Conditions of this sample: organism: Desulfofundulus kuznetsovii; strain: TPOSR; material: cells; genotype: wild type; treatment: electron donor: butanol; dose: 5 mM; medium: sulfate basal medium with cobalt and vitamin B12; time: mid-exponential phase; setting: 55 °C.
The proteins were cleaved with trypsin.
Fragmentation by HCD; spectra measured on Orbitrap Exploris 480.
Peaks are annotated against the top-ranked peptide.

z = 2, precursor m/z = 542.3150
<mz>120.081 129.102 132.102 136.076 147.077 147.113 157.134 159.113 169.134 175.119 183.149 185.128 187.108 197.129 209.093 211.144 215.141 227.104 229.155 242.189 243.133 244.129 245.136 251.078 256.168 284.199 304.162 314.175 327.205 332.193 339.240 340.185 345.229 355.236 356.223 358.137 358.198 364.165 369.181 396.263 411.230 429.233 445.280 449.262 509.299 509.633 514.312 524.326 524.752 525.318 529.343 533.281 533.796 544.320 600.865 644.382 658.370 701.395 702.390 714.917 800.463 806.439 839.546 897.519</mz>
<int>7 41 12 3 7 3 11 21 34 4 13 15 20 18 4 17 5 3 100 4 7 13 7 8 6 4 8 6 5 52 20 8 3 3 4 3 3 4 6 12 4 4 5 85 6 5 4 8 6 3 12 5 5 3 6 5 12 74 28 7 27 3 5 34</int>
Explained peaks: 175.12 y1, 345.23 y3, 529.34 y5, 701.40 y7, 800.46 y8, 897.52 y9, 449.26 y9++, 187.11 b2, 314.18 y6-NH3++, 159.11 a2, 256.17 a3, 533.80 p-NH3++, 284.20 LIG internal, 355.24 ALIG internal
Candidates:
1) SVPVGDALIGR (99%)
Explained intensity: 35%
Measured neutral mass: 1082.615 Da
Termini: one end was not made by the enzyme
Order not fixed by the main ion series: S1-V2, G5-D6, A7-L8, I9-G10